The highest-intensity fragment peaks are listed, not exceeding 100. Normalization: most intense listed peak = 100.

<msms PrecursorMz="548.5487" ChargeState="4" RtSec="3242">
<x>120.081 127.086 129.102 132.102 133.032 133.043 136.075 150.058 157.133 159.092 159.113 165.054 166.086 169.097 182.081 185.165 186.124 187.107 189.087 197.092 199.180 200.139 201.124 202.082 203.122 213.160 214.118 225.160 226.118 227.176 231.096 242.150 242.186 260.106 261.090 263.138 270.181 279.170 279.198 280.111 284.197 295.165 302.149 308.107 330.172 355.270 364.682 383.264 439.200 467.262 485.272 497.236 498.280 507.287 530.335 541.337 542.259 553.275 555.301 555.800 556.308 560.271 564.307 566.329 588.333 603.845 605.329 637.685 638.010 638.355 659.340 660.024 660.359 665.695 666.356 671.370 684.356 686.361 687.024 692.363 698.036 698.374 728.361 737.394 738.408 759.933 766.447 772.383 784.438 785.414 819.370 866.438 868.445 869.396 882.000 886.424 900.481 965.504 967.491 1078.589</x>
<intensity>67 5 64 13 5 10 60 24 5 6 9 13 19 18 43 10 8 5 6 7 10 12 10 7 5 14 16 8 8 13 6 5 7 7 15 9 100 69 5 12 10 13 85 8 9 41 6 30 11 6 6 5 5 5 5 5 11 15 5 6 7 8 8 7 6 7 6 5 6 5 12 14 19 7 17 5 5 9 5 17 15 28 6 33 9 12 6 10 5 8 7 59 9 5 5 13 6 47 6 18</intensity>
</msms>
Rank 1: VNSEDKGALAKLVEAIRTNY
Chance of being right: 0.99
Mods: none | Error: +0.6 ppm | Organism: Homo sapiens | Specificity: one end was not made by the enzyme | Order taken from the database: S3-K6, G7-A10, R17-N19
Fragment assignments:
m/z 182.081: y1
m/z 553.275: y4
m/z 666.356: y5
m/z 737.394: y6
m/z 866.438: y7
m/z 965.504: y8
m/z 1078.589: y9
m/z 603.845: y10^2
m/z 759.933: y14^2
m/z 660.024: y18^3
m/z 698.036: y19^3
m/z 214.118: b2
m/z 197.092: b2-NH3
m/z 967.491: b10-H2O
m/z 605.329: b12-NH3^2
m/z 186.124: a2
m/z 242.150: internal-GAL
m/z 136.075: immonium Y
m/z 660.359: y18^3+i
m/z 698.374: y19^3+i

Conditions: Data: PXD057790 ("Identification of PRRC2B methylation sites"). The analysed material came from Homo sapiens. The sample: strain: HEK 293T; extract: chymotrypsin digest. Peptides were generated by digestion with chymotrypsin. The instrument was Q Exactive, and the fragmentation method was HCD.